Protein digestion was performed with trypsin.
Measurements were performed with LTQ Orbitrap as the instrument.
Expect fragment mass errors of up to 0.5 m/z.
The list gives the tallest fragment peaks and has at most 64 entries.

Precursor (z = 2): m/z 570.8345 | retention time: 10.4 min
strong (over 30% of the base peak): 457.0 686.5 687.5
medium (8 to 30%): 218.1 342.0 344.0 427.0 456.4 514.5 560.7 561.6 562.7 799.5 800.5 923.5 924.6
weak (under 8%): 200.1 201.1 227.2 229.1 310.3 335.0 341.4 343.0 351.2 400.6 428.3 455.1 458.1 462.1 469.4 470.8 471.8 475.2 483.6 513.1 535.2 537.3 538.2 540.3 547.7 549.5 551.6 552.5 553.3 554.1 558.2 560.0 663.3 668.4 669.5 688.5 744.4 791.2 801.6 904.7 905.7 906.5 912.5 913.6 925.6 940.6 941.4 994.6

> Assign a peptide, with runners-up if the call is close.
IDIIPNKEAK - 99%

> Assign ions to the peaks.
{"y6+": 686.5, "y6+ isotope": 687.5, "y8++": 457.0, "b8+": 923.5, "b3+": 342.0, "precursor-H2O++": 561.6, "y7+": 799.5, "y2+": 218.1, "y9++": 514.5, "b8+ isotope": 924.6, "y6++": 344.0, "y8+": 912.5, "y6-H2O+": 668.4, "b8-H2O+": 905.7, "b9+": 994.6, "b2+": 229.1, "y8+ isotope": 913.6, "y4+": 475.2, "y2-H2O+": 200.1}

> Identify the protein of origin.
Heat shock protein 90 (LEL_10053, A0A168ATP8, Akanthomyces lecanii), residues 63 to 72.

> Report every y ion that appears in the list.
y2, y4, y6, y7, y8 and y9.

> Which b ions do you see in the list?
b2, b3, b8 and b9.